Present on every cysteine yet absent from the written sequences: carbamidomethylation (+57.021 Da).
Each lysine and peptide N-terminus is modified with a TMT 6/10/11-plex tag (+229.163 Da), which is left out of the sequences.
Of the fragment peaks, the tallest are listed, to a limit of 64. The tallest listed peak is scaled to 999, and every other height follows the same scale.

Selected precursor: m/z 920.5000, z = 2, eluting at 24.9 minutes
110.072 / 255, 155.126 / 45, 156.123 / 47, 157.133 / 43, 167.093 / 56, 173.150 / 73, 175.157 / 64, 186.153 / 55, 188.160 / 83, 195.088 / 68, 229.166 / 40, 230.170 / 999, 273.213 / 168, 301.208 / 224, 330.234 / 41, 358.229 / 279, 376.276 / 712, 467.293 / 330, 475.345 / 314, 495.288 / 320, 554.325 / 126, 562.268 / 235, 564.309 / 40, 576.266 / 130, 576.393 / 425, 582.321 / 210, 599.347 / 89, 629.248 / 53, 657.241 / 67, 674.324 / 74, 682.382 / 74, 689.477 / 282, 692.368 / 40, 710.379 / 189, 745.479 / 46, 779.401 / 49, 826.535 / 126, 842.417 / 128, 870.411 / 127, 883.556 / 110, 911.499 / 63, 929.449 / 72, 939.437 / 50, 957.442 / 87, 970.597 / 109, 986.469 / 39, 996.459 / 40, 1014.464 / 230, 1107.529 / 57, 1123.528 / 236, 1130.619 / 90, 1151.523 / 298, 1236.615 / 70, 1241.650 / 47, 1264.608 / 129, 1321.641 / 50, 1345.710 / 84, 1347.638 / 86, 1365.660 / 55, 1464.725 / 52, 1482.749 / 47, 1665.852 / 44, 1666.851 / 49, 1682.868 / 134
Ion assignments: 376.28 (y1) | 475.35 (y2) | 576.39 (y3) | 689.48 (y4) | 826.54 (y5) | 883.56 (y6) | 970.60 (y7) | 1130.62 (y8) | 1345.71 (y10) | 301.21 (b1) | 358.23 (b2) | 495.29 (b3) | 582.32 (b4) | 710.38 (b5) | 870.41 (b6) | 957.44 (b7) | 1014.46 (b8) | 1151.52 (b9) | 576.27 (b9++) | 1264.61 (b10) | 1365.66 (b11) | 1464.73 (b12) | 1241.65 (y9-NH3) | 564.31 (b4-H2O) | 692.37 (b5-H2O) | 939.44 (b7-H2O) | 996.46 (b8-H2O) | 1347.64 (b11-H2O) | 674.32 (b11-H2O++) | 273.21 (a1) | 330.23 (a2) | 467.29 (a3) | 554.33 (a4) | 682.38 (a5) | 842.42 (a6) | 929.45 (a7) | 986.47 (a8) | 1123.53 (a9) | 1236.62 (a10) | 911.50 (p-H2O++) | 167.09 (int(GH-CO)) | 195.09 (int(GH)) | 110.07 (imm(H)) | 230.17 (whole tag)
Plausible peptides:
  AGHSQCSGHLTVK (secure, 99%)
Chemical formula: C72[13C]8H132N22[15N]2O23S
Theoretical neutral mass: 1838.9827 Da
Mass error: +1.5 ppm
Cleavages seen: 12 of 12
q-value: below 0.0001
Protein: Titin (Ttn, A2ASS6)
Protein's organism: Mus musculus
Stretches of unproven order: none

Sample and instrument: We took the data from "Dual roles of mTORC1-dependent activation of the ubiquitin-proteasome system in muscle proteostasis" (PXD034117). The sample comes from Mus musculus. Conditions of this sample: material: skeletal muscle. The peptides result from digestion with trypsin. Acquisition was done on Q Exactive HF.